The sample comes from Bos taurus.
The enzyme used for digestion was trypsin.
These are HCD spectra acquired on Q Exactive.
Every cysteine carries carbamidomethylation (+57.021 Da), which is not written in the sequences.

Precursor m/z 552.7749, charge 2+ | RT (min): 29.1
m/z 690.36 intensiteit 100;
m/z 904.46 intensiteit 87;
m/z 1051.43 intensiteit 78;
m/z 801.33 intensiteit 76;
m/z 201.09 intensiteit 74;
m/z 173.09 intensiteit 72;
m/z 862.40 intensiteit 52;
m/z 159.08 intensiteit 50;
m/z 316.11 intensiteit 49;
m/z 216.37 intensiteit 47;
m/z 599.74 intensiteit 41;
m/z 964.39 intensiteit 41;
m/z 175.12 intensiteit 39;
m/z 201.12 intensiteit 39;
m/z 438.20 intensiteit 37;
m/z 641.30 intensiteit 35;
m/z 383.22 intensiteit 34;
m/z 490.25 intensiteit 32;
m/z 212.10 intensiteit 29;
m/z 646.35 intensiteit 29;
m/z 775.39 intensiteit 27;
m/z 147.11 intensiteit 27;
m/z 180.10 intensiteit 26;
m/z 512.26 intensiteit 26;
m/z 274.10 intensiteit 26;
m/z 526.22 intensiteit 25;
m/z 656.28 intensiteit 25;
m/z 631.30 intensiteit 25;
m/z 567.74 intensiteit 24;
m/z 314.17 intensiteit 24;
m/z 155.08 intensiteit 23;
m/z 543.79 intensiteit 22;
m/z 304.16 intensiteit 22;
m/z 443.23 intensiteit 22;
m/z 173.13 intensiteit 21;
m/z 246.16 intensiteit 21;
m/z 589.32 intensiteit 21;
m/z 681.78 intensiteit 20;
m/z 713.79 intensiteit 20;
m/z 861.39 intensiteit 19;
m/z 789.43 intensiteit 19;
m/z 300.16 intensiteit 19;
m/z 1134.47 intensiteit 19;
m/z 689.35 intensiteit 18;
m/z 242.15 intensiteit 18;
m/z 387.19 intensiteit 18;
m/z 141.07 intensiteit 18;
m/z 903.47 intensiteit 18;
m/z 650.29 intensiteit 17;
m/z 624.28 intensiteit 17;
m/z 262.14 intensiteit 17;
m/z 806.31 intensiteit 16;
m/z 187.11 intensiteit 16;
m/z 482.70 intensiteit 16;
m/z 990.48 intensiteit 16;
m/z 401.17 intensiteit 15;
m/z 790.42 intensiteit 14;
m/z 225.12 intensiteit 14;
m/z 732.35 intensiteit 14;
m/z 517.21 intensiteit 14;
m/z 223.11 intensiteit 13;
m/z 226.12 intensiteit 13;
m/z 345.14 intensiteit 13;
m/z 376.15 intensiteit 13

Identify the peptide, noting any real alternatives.
AEDVTVVEDK (99%)

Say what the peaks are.
- 147.11: y(1)
- 173.09: a(2)
- 201.09: b(2)
- 262.14: y(2)
- 316.11: b(3)
- 490.25: y(4)
- 589.32: y(5)
- 690.36: y(6)
- 789.43: y(7)
- 904.46: y(8)
Apparently also in the isolation window: ASADLM(ox)SYCEEHAR [z=3] - b(2) 159.08, y(1) 175.12, y(2) 246.16, b(4) 345.14, y(3) 383.22, y(4) 512.26, y(5) 641.30, y(6) 801.33, y(7) 964.39, y(8) 1051.43